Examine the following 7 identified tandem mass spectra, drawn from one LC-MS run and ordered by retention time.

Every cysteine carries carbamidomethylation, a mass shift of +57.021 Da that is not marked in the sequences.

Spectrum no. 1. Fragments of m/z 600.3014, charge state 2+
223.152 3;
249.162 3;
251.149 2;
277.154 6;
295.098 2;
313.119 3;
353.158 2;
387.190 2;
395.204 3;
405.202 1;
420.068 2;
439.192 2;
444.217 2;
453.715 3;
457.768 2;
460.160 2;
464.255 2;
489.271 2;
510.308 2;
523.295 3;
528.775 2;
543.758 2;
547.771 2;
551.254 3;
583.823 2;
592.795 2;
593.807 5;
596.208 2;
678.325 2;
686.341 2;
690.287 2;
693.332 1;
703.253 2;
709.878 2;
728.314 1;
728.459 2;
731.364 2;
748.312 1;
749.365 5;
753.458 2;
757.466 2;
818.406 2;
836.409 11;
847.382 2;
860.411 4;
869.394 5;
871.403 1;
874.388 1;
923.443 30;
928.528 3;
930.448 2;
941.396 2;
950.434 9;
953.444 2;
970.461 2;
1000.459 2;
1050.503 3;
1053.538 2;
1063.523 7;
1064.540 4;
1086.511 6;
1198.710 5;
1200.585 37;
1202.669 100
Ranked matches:
* IYSSGANATSTK - 0.90
Modifications: none
Calculated monoisotopic mass: 1198.5830 Da
Order not fixed by the main ion series: S4-N7, A8-K12
Assignments:
836.409,y9+
923.443,y10+
1086.511,y11+
543.758,y11++
277.154,b2+
693.332,b7+
489.271,y5-H2O+
731.364,y8-H2O+
818.406,y9-H2O+
453.715,y10-NH3++
847.382,b9-H2O+
249.162,a2+

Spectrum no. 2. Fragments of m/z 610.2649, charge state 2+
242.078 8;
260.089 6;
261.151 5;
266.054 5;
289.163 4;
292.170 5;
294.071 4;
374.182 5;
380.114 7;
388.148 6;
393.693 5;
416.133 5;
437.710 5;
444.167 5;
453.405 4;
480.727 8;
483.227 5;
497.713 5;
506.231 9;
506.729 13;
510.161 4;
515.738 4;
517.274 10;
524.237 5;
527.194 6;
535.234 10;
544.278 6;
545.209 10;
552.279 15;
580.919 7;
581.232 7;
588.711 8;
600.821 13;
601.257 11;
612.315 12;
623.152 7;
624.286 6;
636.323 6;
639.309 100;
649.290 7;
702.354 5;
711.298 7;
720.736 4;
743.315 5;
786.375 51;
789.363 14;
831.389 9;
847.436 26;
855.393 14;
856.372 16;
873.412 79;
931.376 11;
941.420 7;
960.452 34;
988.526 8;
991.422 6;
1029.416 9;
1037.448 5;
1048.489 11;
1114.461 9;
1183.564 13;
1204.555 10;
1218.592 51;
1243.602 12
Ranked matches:
* DGSSSFSQNYK - 0.99
Modifications: none
Calculated monoisotopic mass: 1218.5153 Da
Order not fixed by the main ion series: D1-G2, Q8-K11
Assignments:
552.279,y4+
639.309,y5+
786.375,y6+
393.693,y6++
873.412,y7+
960.452,y8+
480.727,y8++
524.237,y9++
260.089,b3+
855.393,y7-H2O+
856.372,y7-NH3+
242.078,b3-H2O+
601.257,prec-H2O++

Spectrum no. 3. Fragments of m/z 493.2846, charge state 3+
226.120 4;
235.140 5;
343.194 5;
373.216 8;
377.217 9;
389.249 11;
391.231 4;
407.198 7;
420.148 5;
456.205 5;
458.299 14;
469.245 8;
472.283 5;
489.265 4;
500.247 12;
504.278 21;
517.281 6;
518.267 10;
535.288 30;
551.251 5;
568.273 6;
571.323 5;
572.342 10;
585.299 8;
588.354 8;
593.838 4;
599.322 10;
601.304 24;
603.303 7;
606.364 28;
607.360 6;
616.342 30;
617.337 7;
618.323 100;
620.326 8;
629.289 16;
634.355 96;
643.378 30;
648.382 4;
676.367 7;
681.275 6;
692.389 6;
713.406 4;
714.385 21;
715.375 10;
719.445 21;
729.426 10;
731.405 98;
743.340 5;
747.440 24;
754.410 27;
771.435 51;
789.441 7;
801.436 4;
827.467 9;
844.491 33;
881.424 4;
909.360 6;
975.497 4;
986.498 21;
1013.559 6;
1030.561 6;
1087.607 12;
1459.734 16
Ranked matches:
* KYVGSVILNDNKK - 0.99
Modifications: none
Calculated monoisotopic mass: 1476.8300 Da
Order not fixed by the main ion series: K1-Y2, G4-S5, N11-K13
Assignments:
389.249,y3+
504.278,y4+
618.323,y5+
731.405,y6+
844.491,y7+
472.283,y8++
1087.607,y10+
593.838,y11++
391.231,b3+
535.288,b5+
634.355,b6+
747.440,b7+
714.385,y6-NH3+
827.467,y7-NH3+
1013.559,y9-NH3+
517.281,b5-H2O+
518.267,b5-NH3+
616.342,b6-H2O+
617.337,b6-NH3+
729.426,b7-H2O+
606.364,a6+
719.445,a7+

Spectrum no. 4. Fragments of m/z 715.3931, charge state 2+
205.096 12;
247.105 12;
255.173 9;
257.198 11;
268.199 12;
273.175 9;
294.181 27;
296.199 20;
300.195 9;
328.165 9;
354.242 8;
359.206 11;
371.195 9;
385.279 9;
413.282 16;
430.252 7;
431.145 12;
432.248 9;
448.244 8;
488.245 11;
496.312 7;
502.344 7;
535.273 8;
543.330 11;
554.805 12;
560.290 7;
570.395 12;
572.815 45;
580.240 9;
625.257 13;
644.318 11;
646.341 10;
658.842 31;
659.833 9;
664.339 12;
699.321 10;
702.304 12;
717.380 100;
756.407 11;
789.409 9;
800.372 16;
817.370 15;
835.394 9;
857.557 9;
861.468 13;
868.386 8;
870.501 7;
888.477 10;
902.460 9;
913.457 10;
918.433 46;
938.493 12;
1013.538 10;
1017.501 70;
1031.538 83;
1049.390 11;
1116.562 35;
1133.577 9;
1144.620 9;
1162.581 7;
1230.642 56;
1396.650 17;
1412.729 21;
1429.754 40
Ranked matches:
* ISIVVTQEEHFK - 0.99
Modifications: none
Calculated monoisotopic mass: 1428.7613 Da
Order not fixed by the main ion series: S2-I3, Q7-E8, E9-H10, F11-K12
Assignments:
294.181,y2+
560.290,y4+
817.370,y6+
918.433,y7+
1017.501,y8+
1116.562,y9+
658.842,y11++
413.282,b4+
870.501,b8+
800.372,y6-NH3+
296.199,b3-H2O+
385.279,a4+

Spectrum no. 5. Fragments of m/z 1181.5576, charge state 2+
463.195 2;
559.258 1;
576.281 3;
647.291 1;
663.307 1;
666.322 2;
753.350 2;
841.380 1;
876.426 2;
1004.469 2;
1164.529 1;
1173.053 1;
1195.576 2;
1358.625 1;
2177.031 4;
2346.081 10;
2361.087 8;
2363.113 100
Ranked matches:
* NANYISGGVQYGANLSSGSNNFK - 0.90
Modifications: none
Calculated monoisotopic mass: 2361.0986 Da
Order not fixed by the main ion series: N1-A2, N3-Y4, G7-V9, G12-S16, G18-K23
Assignments:
666.322,y6+
753.350,y7+
1195.576,y12+
1358.625,y13+
2177.031,y21+
463.195,b4+
576.281,b5+
663.307,b6+
876.426,b9+
1004.469,b10+
559.258,b5-NH3+
1173.053,prec-NH3++

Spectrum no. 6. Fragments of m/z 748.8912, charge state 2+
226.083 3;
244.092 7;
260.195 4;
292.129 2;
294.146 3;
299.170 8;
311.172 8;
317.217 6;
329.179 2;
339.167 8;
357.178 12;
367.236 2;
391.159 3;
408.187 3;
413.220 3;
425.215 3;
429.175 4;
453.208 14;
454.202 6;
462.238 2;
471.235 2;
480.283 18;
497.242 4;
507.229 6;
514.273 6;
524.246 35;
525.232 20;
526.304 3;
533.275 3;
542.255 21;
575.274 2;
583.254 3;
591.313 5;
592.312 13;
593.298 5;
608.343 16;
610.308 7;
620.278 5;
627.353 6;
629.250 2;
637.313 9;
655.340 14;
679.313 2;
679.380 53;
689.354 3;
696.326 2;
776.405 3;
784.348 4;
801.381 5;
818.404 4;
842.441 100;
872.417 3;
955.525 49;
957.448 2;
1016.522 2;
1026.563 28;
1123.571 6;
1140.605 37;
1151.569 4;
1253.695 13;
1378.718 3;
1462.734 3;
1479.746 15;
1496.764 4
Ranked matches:
* ENINALYAQYGLK - 0.99
Modifications: none
Calculated monoisotopic mass: 1495.7671 Da
Order not fixed by the main ion series: E1-N2, L12-K13
Assignments:
260.195,y2+
317.217,y3+
480.283,y4+
608.343,y5+
679.380,y6+
842.441,y7+
955.525,y8+
1026.563,y9+
1140.605,y10+
1253.695,y11+
627.353,y11++
244.092,b2+
357.178,b3+
542.255,b5+
655.340,b6+
818.404,b7+
591.313,y5-NH3+
1123.571,y10-NH3+
226.083,b2-H2O+
339.167,b3-H2O+
453.208,b4-H2O+
454.202,b4-NH3+
524.246,b5-H2O+
525.232,b5-NH3+
801.381,b7-NH3+
872.417,b8-NH3+
329.179,a3+
292.129,int. QY
299.170,int. INA
462.238,int. NALY

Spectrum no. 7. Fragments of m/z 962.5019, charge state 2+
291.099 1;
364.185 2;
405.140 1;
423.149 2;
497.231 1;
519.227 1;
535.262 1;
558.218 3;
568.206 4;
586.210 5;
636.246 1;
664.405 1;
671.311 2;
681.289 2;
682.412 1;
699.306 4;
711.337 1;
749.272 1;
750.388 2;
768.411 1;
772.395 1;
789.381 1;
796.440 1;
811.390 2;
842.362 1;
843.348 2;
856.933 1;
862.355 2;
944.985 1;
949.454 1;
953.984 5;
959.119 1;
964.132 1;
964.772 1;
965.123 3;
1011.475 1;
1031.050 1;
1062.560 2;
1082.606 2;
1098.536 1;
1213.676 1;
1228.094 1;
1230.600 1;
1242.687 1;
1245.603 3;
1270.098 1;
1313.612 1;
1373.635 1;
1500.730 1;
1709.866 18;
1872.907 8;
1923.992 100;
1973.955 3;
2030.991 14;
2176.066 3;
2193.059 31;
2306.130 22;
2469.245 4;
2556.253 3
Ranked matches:
* LTPLKEMVAVMSNEYAK - 0.90
Modifications: none
Calculated monoisotopic mass: 1922.9846 Da
Order not fixed by the main ion series: L1-T2, P3-E6, M7-V10, S12-E14, Y15-K17
Assignments:
711.337,y6+
842.362,y7+
1709.866,y15+
682.412,b6+
1213.676,b11+
772.395,b14++
364.185,y3-NH3+
664.405,b6-H2O+
796.440,b7-NH3+
953.984,prec-NH3++
1923.992,prec+

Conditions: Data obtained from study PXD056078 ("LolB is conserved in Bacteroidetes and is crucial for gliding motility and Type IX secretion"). The sample was prepared from Flavobacterium johnsoniae. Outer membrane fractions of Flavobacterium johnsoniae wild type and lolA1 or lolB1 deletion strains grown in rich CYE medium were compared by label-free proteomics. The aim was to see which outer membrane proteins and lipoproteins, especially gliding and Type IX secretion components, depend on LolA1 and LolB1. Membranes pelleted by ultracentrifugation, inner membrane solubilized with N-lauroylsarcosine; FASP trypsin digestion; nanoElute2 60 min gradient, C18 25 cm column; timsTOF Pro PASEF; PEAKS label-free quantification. Protease for the digest: trypsin. The mass spectrometer used for acquisition was timsTOF Pro.